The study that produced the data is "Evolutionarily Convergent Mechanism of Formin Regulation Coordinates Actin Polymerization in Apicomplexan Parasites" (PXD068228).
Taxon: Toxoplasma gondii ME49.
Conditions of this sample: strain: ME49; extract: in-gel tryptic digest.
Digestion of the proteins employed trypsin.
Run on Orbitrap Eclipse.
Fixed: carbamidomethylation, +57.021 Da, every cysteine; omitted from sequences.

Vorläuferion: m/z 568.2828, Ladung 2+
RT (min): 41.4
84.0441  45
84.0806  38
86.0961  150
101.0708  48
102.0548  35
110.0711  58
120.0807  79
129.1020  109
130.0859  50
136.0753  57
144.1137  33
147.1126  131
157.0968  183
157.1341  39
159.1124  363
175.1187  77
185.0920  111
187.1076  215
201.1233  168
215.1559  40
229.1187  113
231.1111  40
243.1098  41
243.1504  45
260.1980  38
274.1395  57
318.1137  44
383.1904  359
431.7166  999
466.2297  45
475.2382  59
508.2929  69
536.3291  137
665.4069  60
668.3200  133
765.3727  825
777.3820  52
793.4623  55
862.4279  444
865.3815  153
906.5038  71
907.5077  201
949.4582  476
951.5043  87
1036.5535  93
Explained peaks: y1 +R = 175.1187; y4 +YLG = 508.2929; y5 +C = 668.3200; y6 +P = 765.3727; y6^2+ = 383.1904; y7 +P = 862.4279; y7^2+ = 431.7166; y8 +S = 949.4582; y8^2+ = 475.2382; b2 +SV = 187.1076; b3 +S = 274.1395; y8-H2O^2+ = 466.2297; a2 = 159.1124; internal SP-CO = 157.0968; internal SP = 185.0920; immonium L/I = 86.0961; immonium Y = 136.0753
Proposed peptide: SVSPPCYLGR
Probability: 99%
Modified residues: only the fixed ones; Calculated monoisotopic mass: 1134.5492 Da; Precursor error: +1.6 ppm; Share of listed intensity explained: 69%; Cleavages seen: 6 of 9; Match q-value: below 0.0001; Species: Toxoplasma gondii